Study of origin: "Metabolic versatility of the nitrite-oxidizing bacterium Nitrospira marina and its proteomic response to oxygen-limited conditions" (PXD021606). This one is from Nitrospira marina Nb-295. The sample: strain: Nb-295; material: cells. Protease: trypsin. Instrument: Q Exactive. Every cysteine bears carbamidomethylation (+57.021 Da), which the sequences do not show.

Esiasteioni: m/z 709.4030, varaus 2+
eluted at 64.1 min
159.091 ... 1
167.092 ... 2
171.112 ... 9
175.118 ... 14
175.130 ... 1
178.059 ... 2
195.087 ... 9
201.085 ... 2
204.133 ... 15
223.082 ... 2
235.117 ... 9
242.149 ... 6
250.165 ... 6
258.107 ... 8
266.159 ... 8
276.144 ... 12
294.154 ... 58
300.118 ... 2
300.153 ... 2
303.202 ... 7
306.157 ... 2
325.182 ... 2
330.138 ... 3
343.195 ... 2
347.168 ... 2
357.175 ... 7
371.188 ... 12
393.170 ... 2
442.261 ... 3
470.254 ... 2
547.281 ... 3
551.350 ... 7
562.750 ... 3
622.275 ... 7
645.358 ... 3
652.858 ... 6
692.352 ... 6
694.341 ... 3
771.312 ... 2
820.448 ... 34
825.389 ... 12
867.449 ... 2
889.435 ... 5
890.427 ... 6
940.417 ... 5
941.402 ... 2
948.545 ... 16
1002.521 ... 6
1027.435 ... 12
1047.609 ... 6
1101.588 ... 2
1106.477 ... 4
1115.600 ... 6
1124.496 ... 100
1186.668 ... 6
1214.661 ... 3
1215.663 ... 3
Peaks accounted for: 204.133: y2 +GK, 303.202: y3 +V, 820.448: y8, 948.545: y9 +K, 1047.609: y10 +V, 652.858: y13++ +GAE, 171.112: b2 +IG, 242.149: b3 +A, 371.188: b4 +E, 470.254: b5 +V, 889.435: b9, 1002.521: b10 +I, 1115.600: b11 +L, 1214.661: b12 +V, 343.195: a4, 442.261: a5, 1186.668: a12, 258.107: int. GAE, 300.153: int. AEV, 357.175: int. GAEV, 1215.663: b12 isotope
First choice: IGAEVKPGDILVGK with a sodium ion in place of a proton (+21.982 Da); the site is not settled, 90%
Measured neutral mass: 1416.791 Da